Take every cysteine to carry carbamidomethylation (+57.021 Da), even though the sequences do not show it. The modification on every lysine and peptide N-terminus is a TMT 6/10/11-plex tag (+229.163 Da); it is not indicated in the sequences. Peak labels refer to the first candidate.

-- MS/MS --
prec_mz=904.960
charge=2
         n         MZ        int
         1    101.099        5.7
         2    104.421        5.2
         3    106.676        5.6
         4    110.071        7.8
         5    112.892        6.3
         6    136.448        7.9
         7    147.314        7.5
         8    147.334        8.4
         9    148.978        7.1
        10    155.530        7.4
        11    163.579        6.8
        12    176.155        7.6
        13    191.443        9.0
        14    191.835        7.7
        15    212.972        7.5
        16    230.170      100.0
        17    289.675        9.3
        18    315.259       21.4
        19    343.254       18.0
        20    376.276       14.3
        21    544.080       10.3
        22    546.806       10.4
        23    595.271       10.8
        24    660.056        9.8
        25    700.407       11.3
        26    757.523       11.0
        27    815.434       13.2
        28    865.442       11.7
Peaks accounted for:
376.276 → y1
865.442 → y5
343.254 → b1
700.407 → b4
815.434 → b5
315.259 → a1
230.170 → whole tag
ID: LIEDDENSQCK
Confidence: confident
Elemental formula: C69[13C]8H127N17[15N]2O28S
Intensity explained: 53%
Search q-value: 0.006
Protein match: L-lactate dehydrogenase C chain (LDHC, P07864)
Location: 12-22
Order not fixed by the main ion series: I2-D4, N7-C10

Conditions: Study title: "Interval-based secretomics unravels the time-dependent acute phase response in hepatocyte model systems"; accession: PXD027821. The specimen is from Homo sapiens. Conditions of this sample: material: secretome (cell culture supernatant). Protein digestion was performed with trypsin. Instrument = Q Exactive.